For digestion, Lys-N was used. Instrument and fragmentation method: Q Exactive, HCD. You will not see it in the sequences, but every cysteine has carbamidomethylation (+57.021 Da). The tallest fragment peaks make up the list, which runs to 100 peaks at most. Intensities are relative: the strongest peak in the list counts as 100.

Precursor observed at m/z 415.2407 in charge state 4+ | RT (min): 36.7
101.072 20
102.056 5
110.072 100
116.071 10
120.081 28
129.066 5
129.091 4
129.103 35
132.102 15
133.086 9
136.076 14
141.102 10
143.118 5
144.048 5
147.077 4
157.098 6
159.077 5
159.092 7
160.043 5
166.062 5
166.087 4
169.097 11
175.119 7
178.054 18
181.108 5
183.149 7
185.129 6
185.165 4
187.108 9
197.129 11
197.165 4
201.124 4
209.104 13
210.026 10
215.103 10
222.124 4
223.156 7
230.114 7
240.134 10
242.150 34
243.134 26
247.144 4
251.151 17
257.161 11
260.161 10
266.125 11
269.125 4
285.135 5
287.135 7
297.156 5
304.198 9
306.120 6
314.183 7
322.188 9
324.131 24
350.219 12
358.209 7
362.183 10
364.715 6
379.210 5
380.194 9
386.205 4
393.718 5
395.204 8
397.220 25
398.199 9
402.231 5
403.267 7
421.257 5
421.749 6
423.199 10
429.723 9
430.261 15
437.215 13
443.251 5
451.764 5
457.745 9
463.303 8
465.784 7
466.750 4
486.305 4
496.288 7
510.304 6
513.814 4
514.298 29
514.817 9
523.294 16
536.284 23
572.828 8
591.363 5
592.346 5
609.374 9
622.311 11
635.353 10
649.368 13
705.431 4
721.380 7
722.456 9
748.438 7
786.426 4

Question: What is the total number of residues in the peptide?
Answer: 15 residues.

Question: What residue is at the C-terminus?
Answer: It is leucine or isoleucine (L/I).

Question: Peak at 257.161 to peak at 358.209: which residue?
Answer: The spacing comes out at 101.048. That corresponds to threonine (T), residue mass 101.048.

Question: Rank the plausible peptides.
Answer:
1. KQTGVVDAHLVLHQL | 0.99

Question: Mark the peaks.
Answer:
imm(H)	110.072
y2-H2O	242.150
b5	514.298
y2-NH3	243.134
y3	397.220
DAH internal	324.131
imm(Q)	101.072
y9++	523.294
y1	132.102
y7++	430.261
DAHL internal	437.215
HLV internal	350.219
b2	257.161
y2	260.161
b2-NH3	240.134
VDAH internal	423.199
y5	609.374
y6	722.456
y3-NH3	380.194
AHL internal	322.188
HLVL internal	463.303
y10++	572.828
b3	358.209
b5-H2O	496.288
QTG internal	287.135
y8++	465.784
y7-NH3++	421.749
y4	510.304
y5-NH3	592.346
y3-H2O	379.210
AHLV internal	421.257
QTG-H2O internal	269.125
y4-NH3++	247.144
a5	486.305
y6-NH3	705.431
QTGV internal	386.205

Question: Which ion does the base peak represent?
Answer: Assignment for m/z 110.072: imm(H), i.e. the immonium ion of histidine.

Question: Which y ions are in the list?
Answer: y1, y2, y3, y4, y5, y6, y7, y8, y9 and y10.

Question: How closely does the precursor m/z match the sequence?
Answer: Taking 415.2401 as the calculated m/z, the error equals +1.5 ppm.

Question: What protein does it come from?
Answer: Myosin heavy chain (BOX15_Mlig030327g1, A0A267EE99), residues 677 to 691 (not unique: other genes encoding it, 4).